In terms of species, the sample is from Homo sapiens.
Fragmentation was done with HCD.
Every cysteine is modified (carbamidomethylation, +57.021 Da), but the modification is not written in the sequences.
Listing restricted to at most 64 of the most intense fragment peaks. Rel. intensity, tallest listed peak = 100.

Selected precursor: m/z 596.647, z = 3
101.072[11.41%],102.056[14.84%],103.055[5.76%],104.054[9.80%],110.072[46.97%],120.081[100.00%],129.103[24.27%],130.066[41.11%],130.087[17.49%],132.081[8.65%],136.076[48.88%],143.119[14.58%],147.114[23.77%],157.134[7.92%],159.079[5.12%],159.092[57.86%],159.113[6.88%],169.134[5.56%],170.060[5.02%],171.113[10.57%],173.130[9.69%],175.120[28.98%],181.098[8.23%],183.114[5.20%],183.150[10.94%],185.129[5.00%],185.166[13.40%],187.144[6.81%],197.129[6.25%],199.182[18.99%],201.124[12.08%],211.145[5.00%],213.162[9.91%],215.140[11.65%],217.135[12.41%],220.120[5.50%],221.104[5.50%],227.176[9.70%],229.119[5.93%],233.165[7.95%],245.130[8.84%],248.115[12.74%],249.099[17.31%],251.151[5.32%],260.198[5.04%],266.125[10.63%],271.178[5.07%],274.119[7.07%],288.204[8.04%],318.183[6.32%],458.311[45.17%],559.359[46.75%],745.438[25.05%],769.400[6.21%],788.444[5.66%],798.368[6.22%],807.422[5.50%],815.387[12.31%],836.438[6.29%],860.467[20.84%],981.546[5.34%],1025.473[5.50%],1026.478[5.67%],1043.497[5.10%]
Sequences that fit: {"QHPFFTGLDWTGLLR": "99%"}
Modified residues: none
Theoretical neutral mass: 1786.9155 Da
Bond coverage: 8 of 14
Organism: Homo sapiens
Measured neutral mass: 1786.919 Da
Peak labels: 175.120: y1, 288.204: y2, 458.311: y4, 559.359: y5, 745.438: y6, 860.467: y7, 266.125: b2, 815.387: b7, 1043.497: b9, 271.178: y2-17, 248.115: b2-18, 249.099: b2-17, 1026.478: b9-17, 101.072: a1, 143.119: int GL-28, 159.079: int TG, 171.113: int GL, 199.182: int LL-28, 201.124: int LD-28, 217.135: int PF-28, 227.176: int LL, 229.119: int LD, 245.130: int PF, 110.072: Imm-H, 120.081: Imm-F, 159.092: Imm-W